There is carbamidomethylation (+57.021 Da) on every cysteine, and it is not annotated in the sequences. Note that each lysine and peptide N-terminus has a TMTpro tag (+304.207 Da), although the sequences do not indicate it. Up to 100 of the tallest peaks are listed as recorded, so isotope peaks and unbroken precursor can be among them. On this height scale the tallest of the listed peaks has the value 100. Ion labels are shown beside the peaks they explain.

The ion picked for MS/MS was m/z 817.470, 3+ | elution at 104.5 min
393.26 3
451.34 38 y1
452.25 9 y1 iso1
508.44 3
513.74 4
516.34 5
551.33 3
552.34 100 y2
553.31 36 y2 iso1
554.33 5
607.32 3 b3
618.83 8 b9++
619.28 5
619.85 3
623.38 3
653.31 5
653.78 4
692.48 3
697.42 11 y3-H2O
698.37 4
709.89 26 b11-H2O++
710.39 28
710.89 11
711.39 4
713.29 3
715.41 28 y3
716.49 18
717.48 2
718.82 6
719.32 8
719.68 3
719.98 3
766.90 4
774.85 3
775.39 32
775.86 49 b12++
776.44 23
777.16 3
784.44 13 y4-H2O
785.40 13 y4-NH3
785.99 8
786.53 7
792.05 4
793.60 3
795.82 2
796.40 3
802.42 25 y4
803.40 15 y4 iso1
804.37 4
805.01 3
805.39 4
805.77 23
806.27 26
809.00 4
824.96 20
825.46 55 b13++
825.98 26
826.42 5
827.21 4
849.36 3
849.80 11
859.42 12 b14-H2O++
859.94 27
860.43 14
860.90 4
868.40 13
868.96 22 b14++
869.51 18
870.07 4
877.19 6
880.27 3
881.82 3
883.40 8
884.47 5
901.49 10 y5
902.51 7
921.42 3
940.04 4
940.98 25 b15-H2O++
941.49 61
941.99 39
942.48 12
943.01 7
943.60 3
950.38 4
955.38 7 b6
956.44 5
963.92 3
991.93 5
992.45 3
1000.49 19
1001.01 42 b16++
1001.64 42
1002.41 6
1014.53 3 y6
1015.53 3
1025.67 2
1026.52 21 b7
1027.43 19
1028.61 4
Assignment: STNYGQAPLSLLVSYTK (0.99)
Modified residues: only the fixed ones
Calculated mass: 2449.3714 Da
Intensity explained: 44%
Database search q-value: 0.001
Source protein: Vitamin D-binding protein (GC, F6WR51)
Observed mass: 2449.388 Da
Peptide ends: one end was not made by the enzyme
Order taken from the database: S1-N3, Y4-Q6, P8-L9, S10-L11

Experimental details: The origin of the sample is Macaca mulatta. The digestion used trypsin. Instrument used: Orbitrap Fusion. The fragment scans are low resolution (about ±0.5 m/z).